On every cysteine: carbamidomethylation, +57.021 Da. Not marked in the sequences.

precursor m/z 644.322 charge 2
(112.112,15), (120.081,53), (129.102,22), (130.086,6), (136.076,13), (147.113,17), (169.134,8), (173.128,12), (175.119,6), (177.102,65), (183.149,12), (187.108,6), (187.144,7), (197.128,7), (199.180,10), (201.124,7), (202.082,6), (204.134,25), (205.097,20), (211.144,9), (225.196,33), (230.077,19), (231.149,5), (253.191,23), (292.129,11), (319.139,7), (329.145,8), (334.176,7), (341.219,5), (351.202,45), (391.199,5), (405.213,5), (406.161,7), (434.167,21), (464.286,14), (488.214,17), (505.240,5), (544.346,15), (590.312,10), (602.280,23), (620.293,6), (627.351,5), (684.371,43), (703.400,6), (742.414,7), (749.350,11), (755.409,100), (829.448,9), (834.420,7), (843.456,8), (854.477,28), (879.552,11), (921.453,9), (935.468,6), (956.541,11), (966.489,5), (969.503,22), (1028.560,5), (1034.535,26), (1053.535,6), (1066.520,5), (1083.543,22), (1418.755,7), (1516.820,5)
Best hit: GFNDVAGYIFGK (0.99)
Elemental formula: C61H86N14O17
Theoretical neutral mass: 1286.6295 Da
Cleavages seen: 10 of 11
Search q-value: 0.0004
Measured neutral mass: 1286.629 Da
Fragment ions:
* 120.081 = imm. F
* 129.102 = y1-H2O
* 130.086 = y1-NH3
* 136.076 = imm. Y
* 147.113 = y1
* 177.102 = a2
* 187.108 = y2-NH3
* 202.082 = internal ND-CO
* 204.134 = y2
* 205.097 = b2
* 230.077 = internal ND
* 292.129 = internal AGY
* 319.139 = b3
* 329.145 = internal NDV
* 334.176 = y3-NH3
* 351.202 = y3
* 391.199 = internal VAGY
* 405.213 = internal AGYI
* 434.167 = b4
* 464.286 = y4
* 627.351 = y5
* 684.371 = y6
* 755.409 = y7
* 854.477 = y8
* 969.503 = y9
* 1083.543 = y10

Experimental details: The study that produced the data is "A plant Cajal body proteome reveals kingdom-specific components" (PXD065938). The biological material was derived from Nicotiana benthamiana. Experimental condition: material: leaf nuclear fractions and isolated Cajal bodies; extract: fluorescence-activated sorted nuclei and particles, crosslink reversed; method: label-free, Orbitrap Exploris 480, top20 HCD; pooled peak list. Proteins were subjected to digestion with trypsin. Peaks come from MaxQuant's processed lists, in which most multiply charged fragments are given as 1+.